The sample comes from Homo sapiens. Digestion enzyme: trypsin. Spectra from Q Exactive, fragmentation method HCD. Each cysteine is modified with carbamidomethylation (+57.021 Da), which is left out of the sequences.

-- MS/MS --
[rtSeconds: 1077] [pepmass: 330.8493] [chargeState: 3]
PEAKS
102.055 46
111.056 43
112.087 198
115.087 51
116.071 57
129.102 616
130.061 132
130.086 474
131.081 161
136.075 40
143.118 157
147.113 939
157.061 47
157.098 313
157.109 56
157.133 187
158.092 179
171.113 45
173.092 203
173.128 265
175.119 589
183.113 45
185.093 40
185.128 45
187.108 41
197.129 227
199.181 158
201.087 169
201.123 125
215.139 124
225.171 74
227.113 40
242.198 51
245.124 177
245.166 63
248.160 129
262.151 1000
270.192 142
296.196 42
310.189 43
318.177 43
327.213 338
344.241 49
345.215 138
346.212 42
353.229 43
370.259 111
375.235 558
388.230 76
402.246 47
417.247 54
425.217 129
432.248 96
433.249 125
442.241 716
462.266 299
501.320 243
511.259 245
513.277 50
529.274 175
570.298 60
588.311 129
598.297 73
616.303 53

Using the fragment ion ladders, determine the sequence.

Since the precursor at m/z 330.8493 has charge 3+, its neutral mass is 989.526 Da.

Reading the y ions from the C-terminus, with water plus a proton (19.018) as the start:
y1 175.119: +156.101 = R
y2 262.151: +87.032 = S
y3 375.235: +113.084 = L/I
y4 462.266: +87.031 = S
From the last y ion to the intact peptide (MH+): 528.27 = residues not identified by this step

The b series goes from the N-terminus, and its starting value is a proton (1.007):
b2 270.192: +269.185 = tentatively L/I + R, order unknown
b3 327.213: +57.021 = G
b4 442.241: +115.028 = D
b5 529.274: +87.033 = S
b6 616.303: +87.029 = S
MH+ - H2O - last b ion: 356.22 = residues not identified by this step

These steps get as far as [269.185]GDSSLSR, leaving the gaps open. L stands for leucine or isoleucine, which have the same mass.

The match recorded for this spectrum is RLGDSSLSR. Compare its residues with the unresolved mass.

269.185 = RL (calculated 269.185)
The whole peptide comes to 989.525 Da, against 989.526 measured.

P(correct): 99%
What each peak is: 112.087 imm. R-NH3 | 143.118 internal LG-CO | 157.109 y1-H2O | 158.092 y1-NH3 | 171.113 internal LG | 173.128 internal SL-CO | 175.119 y1 | 183.113 internal SL-H2O | 201.123 internal SL | 242.198 a2 | 245.124 y2-NH3 | 262.151 y2 | 270.192 b2 | 310.189 b3-NH3 | 327.213 b3 | 375.235 y3 | 425.217 b4-NH3 | 442.241 b4 | 462.266 y4 | 511.259 b5-H2O | 529.274 b5 | 588.311 a6 | 598.297 b6-H2O | 616.303 b6